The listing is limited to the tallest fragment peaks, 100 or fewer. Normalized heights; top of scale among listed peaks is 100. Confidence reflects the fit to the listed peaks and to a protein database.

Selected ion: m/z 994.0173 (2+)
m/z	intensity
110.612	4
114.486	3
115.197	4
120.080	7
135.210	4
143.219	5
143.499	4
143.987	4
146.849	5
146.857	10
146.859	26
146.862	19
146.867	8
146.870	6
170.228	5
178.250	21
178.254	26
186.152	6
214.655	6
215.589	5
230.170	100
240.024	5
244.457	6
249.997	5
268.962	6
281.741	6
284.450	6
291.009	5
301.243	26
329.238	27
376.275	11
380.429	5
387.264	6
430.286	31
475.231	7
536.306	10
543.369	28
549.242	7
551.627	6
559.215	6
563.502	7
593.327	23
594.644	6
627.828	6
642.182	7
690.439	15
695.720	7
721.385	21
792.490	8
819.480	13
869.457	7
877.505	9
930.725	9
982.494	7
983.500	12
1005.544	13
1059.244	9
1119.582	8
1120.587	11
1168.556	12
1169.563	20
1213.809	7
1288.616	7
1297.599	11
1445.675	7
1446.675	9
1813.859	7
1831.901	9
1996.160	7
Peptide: [+229.1629]-VTLFEGENFQGC[+57.0215]K[+229.1629] (near certain, 99%)
Modifications: a TMT 6/10/11-plex tag on the N-terminus, carbamidomethylation on C12 and a TMT 6/10/11-plex tag on K13; Chemical formula: C83[13C]8H141N19[15N]2O26S; Mass error: -4.3 ppm; Explained intensity: 48%; Protein: Beta-crystallin A2 (CRYBA2, P26444); Location: 108-120; Neutral mass: 1986.020 Da
Peak identities:
m/z 120.080: imm. F
m/z 230.170: cleaved tag
m/z 301.243: a1+
m/z 329.238: b1+
m/z 376.275: y1+
m/z 430.286: b2+
m/z 536.306: y2+
m/z 543.369: b3+
m/z 593.327: y3+
m/z 690.439: b4+
m/z 721.385: y4+
m/z 819.480: b5+
m/z 982.494: y6+
m/z 1005.544: b7+
m/z 1119.582: b8+
m/z 1120.587: b8+ 13C
m/z 1168.556: y8+
m/z 1297.599: y9+

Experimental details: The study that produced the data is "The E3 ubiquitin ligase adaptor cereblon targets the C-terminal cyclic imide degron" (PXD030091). The study covers Homo sapiens and Bos taurus. Sample details: material: eye lens; extract: tryptic peptides, high-pH reversed-phase fraction; fraction: 4. For digestion, trypsin was used. Spectra were acquired by HCD fragmentation; the instrument was Orbitrap Fusion Lumos.